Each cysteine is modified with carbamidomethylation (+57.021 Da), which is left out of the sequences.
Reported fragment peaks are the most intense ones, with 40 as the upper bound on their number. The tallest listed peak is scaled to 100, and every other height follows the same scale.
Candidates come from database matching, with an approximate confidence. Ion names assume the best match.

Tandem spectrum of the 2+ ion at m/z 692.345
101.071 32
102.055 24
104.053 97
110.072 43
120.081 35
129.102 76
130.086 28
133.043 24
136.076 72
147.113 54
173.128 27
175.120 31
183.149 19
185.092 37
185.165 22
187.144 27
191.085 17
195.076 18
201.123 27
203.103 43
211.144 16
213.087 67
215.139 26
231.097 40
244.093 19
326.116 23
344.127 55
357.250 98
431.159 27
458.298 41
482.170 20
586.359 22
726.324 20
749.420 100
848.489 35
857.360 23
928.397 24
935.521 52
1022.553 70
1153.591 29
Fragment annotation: 147.113 = y1 | 357.250 = y3 | 458.298 = y4 | 586.359 = y5 | 749.420 = y6 | 848.489 = y7 | 935.521 = y8 | 1022.553 = y9 | 1153.591 = y10 | 231.097 = b2 | 129.102 = y1-H2O | 130.086 = y1-NH3 | 213.087 = b2-H2O | 344.127 = b3-H2O | 431.159 = b4-H2O | 102.055 = a1 | 203.103 = a2 | 183.149 = PL-CO internal | 211.144 = PL internal | 101.071 = imm(Q) | 104.053 = imm(M) | 136.076 = imm(Y)
Peptide call: ETMSSVYQTPLK
Reliability: 99%
PTMs: none | Molecular formula: C60H98N14O21S | Explained intensity: 70% | Bond coverage: 9 of 11 | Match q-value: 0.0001 | Taxon: Giardia intestinalis | Precursor neutral mass: 1382.675 Da | Stretches of unproven order: E1-T2, P10-L11

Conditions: The biological source of the sample is Giardia lamblia ATCC 50803. Experimental condition: material: trophozoite cells; medium: TYI-S-33; strain: WB-C6; genotype: parental, metronidazole sensitive. Protease: trypsin. Acquisition: HCD on Q Exactive Plus.